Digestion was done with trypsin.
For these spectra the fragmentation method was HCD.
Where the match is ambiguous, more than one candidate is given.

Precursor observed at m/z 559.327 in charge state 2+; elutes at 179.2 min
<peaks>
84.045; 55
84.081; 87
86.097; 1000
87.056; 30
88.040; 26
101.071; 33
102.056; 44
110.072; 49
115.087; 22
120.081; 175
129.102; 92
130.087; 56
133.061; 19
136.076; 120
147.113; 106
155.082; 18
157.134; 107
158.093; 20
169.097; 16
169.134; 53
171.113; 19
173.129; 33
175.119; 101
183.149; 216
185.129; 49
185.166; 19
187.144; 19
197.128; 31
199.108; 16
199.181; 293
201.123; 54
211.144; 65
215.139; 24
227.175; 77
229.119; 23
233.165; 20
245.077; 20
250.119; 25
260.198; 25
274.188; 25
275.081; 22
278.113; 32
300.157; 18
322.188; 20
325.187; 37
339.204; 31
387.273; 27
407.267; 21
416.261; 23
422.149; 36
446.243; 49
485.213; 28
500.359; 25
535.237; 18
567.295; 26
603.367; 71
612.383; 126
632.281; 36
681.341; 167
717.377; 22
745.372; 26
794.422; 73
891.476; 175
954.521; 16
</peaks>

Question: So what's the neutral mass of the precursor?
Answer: 1116.639 Da. Working: subtract the proton mass 1.00728 from the m/z, then multiply by 2.

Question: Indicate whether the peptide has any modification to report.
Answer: Yes, specifically carbamidomethylation on C6.

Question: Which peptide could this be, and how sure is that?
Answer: ILPINC[Carbamidomethyl]FLK (99%)

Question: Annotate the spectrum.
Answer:
- imm(L/I), 86.097
- a2, 199.181
- internal LP-CO, 183.149
- y7, 891.476
- imm(F), 120.081
- y5, 681.341
- y1, 147.113
- y1-H2O, 129.102
- imm(K-NH3), 84.081
- b2, 227.175
- y6, 794.422
- internal LP, 211.144
- y1-NH3, 130.087
- y7 2+, 446.243
- internal PIN, 325.187
- internal NC[Carbamidomethyl]F, 422.149
- imm(N), 87.056
- y4, 567.295
- internal PINC[Carbamidomethyl]FL, 745.372
- y2, 260.198
- internal NC[Carbamidomethyl], 275.081
- y3, 407.267
- internal INC[Carbamidomethyl]F, 535.237
- b8-NH3, 954.521